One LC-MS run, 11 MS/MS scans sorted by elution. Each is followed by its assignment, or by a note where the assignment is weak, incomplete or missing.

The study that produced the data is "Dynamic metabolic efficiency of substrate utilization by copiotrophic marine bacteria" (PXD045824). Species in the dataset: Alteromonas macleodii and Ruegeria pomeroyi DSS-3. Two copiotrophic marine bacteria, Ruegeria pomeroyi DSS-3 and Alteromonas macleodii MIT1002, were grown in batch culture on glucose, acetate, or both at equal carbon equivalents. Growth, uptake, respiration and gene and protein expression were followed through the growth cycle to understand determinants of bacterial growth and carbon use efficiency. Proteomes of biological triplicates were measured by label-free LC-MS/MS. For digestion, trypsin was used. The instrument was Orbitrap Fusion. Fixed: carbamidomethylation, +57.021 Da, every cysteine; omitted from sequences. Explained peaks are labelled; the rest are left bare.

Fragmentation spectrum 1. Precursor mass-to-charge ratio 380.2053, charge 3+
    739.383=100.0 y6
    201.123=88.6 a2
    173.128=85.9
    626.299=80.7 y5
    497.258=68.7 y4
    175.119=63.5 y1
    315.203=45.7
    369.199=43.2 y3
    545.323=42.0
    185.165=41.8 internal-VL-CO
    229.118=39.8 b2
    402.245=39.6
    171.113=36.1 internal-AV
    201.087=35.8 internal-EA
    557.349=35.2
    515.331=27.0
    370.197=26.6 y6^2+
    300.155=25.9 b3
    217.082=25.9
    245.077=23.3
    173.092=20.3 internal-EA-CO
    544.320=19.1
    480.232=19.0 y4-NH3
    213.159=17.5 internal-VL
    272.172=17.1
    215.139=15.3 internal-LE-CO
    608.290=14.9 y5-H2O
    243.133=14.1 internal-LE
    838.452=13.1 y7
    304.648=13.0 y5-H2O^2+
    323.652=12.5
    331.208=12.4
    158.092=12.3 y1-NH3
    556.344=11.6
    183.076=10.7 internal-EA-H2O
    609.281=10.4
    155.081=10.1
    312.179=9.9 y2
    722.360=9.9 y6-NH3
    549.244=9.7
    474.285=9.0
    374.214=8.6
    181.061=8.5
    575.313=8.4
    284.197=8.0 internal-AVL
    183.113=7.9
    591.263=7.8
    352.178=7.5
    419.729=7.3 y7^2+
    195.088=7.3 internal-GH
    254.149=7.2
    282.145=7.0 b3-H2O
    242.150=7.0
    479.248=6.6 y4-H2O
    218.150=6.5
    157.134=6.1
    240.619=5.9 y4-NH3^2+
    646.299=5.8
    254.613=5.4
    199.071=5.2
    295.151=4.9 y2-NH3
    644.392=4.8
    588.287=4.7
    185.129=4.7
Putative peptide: VEAVLEQGHR selected as M+1 - confident

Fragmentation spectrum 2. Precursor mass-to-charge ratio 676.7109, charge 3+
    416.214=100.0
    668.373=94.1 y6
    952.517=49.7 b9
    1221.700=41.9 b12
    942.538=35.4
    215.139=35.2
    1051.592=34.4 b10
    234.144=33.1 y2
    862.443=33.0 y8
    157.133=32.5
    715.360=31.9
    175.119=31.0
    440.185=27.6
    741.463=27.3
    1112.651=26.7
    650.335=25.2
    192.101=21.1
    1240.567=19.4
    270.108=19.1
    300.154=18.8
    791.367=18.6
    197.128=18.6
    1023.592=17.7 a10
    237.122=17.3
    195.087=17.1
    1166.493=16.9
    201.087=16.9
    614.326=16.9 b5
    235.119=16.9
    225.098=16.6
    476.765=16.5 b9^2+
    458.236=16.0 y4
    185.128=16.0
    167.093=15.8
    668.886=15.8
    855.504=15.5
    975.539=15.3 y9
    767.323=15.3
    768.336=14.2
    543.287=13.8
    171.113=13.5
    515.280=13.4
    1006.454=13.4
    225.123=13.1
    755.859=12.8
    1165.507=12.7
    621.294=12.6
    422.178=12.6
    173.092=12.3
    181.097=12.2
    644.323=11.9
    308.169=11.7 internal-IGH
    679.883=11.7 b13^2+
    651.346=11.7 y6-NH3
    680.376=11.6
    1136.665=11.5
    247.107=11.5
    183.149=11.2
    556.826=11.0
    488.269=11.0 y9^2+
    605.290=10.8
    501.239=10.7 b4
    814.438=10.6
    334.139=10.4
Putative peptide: TENRIPLAGVIGHPISHSK selected as M+2 - confident

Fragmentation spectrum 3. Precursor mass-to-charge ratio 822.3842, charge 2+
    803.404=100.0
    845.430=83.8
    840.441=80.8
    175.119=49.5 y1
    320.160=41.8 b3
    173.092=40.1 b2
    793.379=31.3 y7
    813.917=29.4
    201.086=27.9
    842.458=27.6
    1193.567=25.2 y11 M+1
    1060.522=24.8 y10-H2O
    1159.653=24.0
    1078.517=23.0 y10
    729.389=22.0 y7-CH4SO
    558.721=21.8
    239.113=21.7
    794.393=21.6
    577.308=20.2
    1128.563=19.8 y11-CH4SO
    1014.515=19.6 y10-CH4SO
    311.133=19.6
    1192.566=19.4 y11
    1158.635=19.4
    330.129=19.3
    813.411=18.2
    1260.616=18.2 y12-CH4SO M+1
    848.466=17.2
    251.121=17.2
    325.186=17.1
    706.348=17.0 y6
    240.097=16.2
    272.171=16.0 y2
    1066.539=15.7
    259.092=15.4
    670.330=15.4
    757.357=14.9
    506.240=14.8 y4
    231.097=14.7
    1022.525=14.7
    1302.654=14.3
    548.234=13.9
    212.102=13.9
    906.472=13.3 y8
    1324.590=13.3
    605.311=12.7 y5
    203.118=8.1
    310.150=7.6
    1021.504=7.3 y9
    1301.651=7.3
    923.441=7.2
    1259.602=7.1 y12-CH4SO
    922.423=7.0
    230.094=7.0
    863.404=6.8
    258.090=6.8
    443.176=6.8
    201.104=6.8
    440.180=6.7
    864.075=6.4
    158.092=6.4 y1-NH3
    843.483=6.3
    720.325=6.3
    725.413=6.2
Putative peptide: TAFMNGDLSTVM[Oxidation]SPR selected as M+1 - confident

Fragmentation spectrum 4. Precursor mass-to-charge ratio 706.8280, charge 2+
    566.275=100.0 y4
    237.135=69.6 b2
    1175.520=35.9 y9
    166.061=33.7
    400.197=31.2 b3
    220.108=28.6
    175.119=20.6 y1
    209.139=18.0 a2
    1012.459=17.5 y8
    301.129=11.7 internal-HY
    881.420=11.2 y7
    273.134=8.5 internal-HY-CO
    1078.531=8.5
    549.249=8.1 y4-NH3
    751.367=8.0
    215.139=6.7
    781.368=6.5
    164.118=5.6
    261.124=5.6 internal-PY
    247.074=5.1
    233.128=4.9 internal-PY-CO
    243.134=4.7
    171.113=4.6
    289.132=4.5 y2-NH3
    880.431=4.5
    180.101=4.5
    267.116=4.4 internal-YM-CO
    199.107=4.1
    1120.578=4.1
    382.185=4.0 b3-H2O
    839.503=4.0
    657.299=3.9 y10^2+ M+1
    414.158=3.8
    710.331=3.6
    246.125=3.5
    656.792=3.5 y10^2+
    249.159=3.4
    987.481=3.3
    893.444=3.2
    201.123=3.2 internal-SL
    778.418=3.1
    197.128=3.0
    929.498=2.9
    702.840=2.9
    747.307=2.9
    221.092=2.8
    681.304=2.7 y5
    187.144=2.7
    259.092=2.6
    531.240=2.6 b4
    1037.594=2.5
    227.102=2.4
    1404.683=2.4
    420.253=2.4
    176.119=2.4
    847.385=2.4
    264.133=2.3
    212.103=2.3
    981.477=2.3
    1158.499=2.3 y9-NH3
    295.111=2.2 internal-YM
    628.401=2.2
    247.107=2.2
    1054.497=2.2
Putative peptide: VHYMSLDPYMR selected as M+1 - confident

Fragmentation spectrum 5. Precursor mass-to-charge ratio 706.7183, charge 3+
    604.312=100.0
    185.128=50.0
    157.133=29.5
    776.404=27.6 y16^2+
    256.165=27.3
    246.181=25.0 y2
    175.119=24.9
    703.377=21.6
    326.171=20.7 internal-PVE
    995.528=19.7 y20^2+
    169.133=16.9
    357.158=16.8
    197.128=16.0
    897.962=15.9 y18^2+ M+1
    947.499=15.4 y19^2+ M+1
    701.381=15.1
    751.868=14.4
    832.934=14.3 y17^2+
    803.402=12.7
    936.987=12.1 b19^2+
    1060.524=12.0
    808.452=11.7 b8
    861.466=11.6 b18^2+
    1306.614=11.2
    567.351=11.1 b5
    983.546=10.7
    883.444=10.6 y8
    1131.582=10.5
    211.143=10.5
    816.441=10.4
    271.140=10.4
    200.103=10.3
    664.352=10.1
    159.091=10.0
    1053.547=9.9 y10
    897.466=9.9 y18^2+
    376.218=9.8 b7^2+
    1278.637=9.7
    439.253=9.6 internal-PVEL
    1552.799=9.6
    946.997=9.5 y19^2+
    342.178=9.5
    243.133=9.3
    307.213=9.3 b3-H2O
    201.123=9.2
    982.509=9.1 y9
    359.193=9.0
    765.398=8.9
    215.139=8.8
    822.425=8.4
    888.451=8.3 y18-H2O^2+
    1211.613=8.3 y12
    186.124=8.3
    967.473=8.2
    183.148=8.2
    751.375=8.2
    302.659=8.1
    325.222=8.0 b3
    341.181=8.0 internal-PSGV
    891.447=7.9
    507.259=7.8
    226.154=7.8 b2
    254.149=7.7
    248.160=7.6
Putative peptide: KPVELPSGVSAAVSGQTIEVK with a sodium ion in place of a proton (+21.982 Da); the site is not settled - fairly confident

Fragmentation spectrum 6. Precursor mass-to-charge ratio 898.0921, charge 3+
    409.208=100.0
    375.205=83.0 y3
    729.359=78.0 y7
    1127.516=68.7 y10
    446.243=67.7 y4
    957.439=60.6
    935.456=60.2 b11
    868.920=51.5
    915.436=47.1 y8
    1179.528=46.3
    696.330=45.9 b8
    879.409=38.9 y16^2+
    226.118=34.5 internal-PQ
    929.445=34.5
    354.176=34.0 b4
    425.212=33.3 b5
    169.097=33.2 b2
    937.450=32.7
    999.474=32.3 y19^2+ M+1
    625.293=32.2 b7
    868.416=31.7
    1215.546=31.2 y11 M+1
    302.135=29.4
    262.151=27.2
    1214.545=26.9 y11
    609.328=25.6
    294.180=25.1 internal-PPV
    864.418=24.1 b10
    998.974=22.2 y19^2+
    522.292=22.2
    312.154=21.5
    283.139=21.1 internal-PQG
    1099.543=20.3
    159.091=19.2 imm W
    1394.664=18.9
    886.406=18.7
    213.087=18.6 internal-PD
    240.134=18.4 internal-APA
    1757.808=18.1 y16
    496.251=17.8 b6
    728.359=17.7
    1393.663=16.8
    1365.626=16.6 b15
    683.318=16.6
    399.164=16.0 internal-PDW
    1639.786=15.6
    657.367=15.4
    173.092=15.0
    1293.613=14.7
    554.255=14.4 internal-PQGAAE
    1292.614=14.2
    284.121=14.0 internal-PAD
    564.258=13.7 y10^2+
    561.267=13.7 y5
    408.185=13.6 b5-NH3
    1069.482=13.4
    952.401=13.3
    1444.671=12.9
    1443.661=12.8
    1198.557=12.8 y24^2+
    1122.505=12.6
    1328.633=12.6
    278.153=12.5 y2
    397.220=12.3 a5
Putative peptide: APQGAAEAPAAPPVDLSPDWPADAPMK + a sodium ion in place of a proton (+21.982 Da) (site open) - fairly confident

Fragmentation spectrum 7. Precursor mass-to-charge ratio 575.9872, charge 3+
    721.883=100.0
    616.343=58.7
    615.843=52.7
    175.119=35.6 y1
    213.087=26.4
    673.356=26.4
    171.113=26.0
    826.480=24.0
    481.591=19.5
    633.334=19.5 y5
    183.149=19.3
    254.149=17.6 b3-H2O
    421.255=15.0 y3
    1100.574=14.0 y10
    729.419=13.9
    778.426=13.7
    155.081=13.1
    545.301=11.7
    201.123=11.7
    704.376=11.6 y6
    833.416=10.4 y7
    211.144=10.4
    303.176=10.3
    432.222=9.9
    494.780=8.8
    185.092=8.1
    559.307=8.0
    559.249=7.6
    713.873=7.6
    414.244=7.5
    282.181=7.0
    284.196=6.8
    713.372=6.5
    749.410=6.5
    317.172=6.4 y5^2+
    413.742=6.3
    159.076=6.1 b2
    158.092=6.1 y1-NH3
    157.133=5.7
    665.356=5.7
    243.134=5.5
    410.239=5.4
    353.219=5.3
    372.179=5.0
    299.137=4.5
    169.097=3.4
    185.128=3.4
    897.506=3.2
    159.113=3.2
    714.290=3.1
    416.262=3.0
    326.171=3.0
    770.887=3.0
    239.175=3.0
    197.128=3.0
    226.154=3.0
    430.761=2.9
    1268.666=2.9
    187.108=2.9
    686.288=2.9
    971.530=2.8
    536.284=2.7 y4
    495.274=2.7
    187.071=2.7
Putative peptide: ASLPGVVGPLEAPDFVR selected as M+2 - confident

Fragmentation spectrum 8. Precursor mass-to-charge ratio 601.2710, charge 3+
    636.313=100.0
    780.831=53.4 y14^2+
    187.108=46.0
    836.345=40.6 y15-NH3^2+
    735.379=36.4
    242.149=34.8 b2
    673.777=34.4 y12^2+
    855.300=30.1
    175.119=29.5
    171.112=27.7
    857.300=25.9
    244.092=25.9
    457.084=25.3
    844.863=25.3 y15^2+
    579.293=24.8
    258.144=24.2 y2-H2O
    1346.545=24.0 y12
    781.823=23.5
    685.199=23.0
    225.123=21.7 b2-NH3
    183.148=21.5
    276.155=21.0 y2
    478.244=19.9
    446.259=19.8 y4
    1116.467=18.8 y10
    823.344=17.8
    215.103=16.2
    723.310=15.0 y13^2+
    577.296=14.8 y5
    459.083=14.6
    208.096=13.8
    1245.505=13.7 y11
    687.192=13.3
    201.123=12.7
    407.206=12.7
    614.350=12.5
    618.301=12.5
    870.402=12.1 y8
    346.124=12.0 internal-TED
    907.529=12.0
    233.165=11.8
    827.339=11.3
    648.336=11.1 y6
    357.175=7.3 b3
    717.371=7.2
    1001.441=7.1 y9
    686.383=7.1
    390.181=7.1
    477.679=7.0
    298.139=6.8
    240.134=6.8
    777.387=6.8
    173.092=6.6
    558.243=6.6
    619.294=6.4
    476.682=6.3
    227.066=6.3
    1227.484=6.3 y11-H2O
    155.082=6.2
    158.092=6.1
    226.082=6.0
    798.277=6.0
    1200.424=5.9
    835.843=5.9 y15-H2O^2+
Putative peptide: IQDVTEDMAEAMGLEK and a sodium ion in place of a proton (+21.982 Da), position not fixed by the fragments - fairly confident

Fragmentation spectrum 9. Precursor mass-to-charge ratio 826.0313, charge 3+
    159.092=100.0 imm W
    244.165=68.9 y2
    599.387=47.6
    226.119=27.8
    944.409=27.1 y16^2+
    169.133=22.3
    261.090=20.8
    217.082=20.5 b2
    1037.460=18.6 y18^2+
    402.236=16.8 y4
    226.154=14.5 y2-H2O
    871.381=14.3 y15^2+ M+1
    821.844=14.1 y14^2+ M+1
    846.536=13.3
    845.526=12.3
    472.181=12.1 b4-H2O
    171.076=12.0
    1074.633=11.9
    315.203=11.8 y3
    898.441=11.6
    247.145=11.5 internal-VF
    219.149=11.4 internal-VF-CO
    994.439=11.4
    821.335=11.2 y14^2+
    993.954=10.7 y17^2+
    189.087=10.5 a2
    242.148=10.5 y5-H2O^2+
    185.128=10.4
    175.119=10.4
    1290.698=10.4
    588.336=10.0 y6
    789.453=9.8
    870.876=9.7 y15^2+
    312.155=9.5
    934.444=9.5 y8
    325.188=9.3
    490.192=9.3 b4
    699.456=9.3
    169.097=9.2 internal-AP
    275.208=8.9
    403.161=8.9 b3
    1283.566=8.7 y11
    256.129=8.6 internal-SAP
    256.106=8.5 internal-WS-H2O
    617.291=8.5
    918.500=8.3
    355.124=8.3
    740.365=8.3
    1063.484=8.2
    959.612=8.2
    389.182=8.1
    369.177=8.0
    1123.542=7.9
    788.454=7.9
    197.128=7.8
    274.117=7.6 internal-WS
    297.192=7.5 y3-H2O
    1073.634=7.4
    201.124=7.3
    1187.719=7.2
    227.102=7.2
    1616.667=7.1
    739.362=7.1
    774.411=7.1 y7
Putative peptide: TDWSVFVEDNPTECWSVSAPK with a sodium ion in place of a proton (+21.982 Da); the site is not settled - fairly confident

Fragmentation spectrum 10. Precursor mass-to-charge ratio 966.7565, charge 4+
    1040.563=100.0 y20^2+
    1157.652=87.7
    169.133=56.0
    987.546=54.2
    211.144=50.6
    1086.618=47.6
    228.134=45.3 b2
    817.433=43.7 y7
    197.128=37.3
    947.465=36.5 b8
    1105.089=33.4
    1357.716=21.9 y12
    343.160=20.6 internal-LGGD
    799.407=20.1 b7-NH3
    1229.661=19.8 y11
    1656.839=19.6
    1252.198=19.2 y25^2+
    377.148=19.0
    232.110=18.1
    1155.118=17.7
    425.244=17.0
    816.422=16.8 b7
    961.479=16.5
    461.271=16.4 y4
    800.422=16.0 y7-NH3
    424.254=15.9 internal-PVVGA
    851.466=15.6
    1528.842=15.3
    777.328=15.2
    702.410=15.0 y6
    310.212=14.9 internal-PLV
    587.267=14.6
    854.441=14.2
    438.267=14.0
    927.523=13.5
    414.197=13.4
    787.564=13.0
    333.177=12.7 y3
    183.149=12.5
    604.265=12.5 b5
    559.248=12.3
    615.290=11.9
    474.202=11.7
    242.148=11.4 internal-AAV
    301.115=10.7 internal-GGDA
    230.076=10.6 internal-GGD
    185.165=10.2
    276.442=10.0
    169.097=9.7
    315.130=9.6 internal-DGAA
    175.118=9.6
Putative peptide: VQFNDVLMLGGDAPVVGAPLVDGAAVQAEVIDQIKGEK selected as M+1 - leaning

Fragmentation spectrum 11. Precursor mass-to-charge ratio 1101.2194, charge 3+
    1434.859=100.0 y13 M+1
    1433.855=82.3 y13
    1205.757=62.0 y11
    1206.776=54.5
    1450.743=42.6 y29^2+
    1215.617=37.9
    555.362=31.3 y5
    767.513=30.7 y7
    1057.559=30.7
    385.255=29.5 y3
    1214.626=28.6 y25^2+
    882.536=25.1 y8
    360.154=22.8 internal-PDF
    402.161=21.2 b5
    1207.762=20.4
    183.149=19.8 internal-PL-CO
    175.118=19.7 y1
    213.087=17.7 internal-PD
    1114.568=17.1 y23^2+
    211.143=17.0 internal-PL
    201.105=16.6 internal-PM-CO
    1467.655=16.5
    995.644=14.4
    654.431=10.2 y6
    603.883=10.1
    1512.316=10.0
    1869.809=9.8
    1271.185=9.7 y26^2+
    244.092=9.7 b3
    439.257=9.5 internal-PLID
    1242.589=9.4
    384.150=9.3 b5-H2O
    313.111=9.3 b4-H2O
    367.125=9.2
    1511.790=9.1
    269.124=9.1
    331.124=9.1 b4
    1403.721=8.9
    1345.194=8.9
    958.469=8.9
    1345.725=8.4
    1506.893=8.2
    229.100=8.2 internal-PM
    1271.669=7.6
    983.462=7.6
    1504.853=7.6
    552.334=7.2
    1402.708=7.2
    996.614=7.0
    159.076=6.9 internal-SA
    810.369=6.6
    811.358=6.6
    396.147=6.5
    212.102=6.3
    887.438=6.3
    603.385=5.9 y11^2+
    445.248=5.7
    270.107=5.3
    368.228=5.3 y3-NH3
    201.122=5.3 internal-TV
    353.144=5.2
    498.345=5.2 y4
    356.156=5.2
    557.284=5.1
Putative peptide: GADSAPDFITVDGGEGGTGAAPMPLIDLVGLPLR and a sodium ion in place of a proton (+21.982 Da), position not fixed by the fragments - tentative